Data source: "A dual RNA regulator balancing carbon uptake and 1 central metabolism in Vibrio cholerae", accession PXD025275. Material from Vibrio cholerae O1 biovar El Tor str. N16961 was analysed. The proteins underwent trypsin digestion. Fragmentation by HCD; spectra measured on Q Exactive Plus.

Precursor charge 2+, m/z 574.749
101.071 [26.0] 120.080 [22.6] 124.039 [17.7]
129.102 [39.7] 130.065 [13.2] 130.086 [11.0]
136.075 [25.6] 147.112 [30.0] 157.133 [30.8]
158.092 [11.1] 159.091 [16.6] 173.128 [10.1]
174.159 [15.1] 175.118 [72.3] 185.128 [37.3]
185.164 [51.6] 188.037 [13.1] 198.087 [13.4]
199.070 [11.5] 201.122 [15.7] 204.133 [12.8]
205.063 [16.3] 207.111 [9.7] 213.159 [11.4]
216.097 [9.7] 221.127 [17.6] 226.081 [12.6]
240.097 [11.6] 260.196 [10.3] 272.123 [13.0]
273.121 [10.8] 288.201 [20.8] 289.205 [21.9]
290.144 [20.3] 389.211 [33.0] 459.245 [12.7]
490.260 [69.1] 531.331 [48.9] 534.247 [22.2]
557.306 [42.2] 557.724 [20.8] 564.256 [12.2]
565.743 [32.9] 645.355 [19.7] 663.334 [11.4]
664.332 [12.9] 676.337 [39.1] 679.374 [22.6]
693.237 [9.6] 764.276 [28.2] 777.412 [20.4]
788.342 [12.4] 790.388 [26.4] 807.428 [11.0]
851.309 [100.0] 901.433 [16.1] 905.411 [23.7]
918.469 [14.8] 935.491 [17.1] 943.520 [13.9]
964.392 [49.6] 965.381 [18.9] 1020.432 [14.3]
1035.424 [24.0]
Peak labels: y1+ +R = 175.118, y2+ +D = 290.144, y3+ +V = 389.211, y4+ +T = 490.260, y5+ +W = 676.337, y6+ +N = 790.388, y7+ +D = 905.411, y8+ +D = 1020.432, y1-NH3+ = 158.092, y2-NH3+ = 273.121, b2-H2O+ = 226.081, a1+ = 101.071, a2+ = 216.097, precursor-H2O++ = 565.743, immonium W = 159.091
Call: QDDNWTVDR
Chance of being right: 0.99
Other contenders: -
Molecular formula: C47H69N15O19
Intensity explained: 28%
Cleavages seen: 8 of 8
Source protein: Pyridoxine/pyridoxamine 5'-phosphate oxidase (pdxH, Q9KKM4)
Taxon: Vibrio cholerae
Measured neutral mass: 1147.483 Da
Stretches of unproven order: none